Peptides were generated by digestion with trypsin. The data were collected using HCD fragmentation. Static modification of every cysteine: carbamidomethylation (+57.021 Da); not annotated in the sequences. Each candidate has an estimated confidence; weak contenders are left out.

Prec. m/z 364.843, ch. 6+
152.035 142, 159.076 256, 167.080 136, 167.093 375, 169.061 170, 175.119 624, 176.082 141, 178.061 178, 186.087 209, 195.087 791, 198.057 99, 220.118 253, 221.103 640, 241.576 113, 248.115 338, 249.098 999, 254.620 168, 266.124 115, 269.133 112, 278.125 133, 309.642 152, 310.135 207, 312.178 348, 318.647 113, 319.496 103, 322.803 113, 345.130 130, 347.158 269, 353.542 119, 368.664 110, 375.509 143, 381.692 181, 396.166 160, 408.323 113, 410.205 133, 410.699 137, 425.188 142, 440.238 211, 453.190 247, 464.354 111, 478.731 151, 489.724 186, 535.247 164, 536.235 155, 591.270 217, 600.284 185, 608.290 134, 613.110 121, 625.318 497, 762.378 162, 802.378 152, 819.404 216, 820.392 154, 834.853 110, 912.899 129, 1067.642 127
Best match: QHFGTTGGVTGQGHGHGQQHR, probability 90%
Mods: none | Formula: C90H134N36O29 | Theoretical neutral mass: 2183.0117 Da | Explained intensity: 55% | Bonds covered: 8 of 20 | Observed mass: 2183.014 Da | Residues the ladder does not order: Q1-H2, F3-G13, G17-Q18
Labelled peaks:
mz,ion
175.119,y(1)+
312.178,y(2)+
440.238,y(3)+
625.318,y(5)+
762.378,y(6)+
381.692,y(6)++
819.404,y(7)+
410.205,y(7)++
478.731,y(8)++
319.496,y(8)+++
266.124,b(2)+
608.290,y(5)-NH3+
802.378,y(7)-NH3+
591.270,y(11)-NH3++
248.115,b(2)-H2O+
249.098,b(2)-NH3+
396.166,b(3)-NH3+
453.190,b(4)-NH3+
159.076,GT internal
167.093,GH-CO internal
186.087,GQ internal
195.087,GH internal